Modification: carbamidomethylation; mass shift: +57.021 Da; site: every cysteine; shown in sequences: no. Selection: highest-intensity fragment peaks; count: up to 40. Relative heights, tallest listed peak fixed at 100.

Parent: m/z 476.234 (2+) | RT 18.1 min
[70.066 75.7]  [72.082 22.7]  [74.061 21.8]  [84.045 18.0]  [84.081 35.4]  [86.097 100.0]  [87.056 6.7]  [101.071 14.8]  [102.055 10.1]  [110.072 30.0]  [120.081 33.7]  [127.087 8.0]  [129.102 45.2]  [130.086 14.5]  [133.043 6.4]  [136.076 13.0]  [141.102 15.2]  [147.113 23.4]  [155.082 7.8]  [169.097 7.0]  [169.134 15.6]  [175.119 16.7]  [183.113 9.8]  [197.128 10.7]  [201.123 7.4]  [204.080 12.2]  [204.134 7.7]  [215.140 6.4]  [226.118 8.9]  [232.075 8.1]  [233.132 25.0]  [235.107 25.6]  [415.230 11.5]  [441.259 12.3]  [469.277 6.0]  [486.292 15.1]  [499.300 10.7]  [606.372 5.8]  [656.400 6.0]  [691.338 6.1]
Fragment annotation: 70.07 imm. P, 84.05 imm. E-H2O, 84.08 imm. K-NH3, 86.10 imm. L/I, 87.06 imm. N, 102.06 imm. E, 120.08 imm. F, 129.10 y1-H2O, 130.09 y1-NH3, 147.11 y1, 197.13 b2-CH4SO, 233.13 a2, 415.23 y4, 691.34 y6
Peptide candidates:
#1 M[+15.9949]IFEGPNK, probable, 90%
Modified residues: oxidation on M1
Formula: C42H66N10O13S
Monoisotopic mass: 950.4532 Da
Matched intensity: 56%
Bonds covered: 3 of 7
Protein: Pre-mRNA cleavage complex 2 protein Pcf11 (PCF11, O94913)
Location: 768-775
Taxon: Homo sapiens
Observed mass: 950.453 Da
Residues whose order the peaks leave open: M1-I2, F3-E4, G5-N7

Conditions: Species of origin: Homo sapiens. The sample: strain: HEK293T; material: cells; treatment: paclitaxel (mitotic arrest); time: mitosis; medium: DMEM with 10% fetal bovine serum; extract: anti-FLAG immunoprecipitation, in-gel digest. Proteins were proteolysed with trypsin. MS instrument: Q Exactive HF | fragmentation: HCD.